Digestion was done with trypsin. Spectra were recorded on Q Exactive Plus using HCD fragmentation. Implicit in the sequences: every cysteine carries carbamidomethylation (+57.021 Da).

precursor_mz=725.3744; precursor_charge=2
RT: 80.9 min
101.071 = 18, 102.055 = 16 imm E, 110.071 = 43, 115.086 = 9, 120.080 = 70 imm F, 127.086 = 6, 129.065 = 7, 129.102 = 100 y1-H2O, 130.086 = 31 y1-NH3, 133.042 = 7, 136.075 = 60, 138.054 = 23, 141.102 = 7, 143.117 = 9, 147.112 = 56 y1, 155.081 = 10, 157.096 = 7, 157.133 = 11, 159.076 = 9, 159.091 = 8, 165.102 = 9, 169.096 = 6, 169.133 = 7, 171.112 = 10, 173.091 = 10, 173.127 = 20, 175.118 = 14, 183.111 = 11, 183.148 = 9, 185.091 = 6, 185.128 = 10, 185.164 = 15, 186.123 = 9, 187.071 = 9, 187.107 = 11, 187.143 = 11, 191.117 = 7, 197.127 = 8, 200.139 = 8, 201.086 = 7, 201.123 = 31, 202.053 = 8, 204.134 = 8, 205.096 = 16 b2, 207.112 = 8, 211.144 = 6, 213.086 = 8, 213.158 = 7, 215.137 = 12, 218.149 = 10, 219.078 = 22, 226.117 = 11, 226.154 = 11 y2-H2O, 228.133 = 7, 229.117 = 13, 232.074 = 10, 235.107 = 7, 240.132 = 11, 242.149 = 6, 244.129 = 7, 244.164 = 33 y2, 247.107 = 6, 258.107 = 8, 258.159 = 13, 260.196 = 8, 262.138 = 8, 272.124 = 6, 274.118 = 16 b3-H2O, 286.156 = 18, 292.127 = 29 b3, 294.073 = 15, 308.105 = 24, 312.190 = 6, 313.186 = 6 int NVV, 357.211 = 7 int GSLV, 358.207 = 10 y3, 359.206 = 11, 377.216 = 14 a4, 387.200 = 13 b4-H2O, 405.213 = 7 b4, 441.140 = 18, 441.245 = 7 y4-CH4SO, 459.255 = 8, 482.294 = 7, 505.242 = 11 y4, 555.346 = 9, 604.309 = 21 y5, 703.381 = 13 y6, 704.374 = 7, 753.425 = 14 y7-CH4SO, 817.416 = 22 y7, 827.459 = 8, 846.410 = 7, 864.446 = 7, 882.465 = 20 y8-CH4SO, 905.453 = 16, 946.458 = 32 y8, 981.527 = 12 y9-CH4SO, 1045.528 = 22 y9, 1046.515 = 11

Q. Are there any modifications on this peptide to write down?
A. Yes. Reportable: oxidation on M10.

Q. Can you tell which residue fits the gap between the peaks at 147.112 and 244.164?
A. Taking the difference yields 97.052, in agreement with proline (P), residue mass 97.053.

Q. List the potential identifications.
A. FGSLVENVVM(ox)NPK
How sure: 0.99

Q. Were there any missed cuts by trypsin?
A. No, none.

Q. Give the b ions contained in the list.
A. b2, b3 and b4.

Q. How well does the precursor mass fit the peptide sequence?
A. Calculation gives m/z 725.3740, hence an error of +0.6 ppm.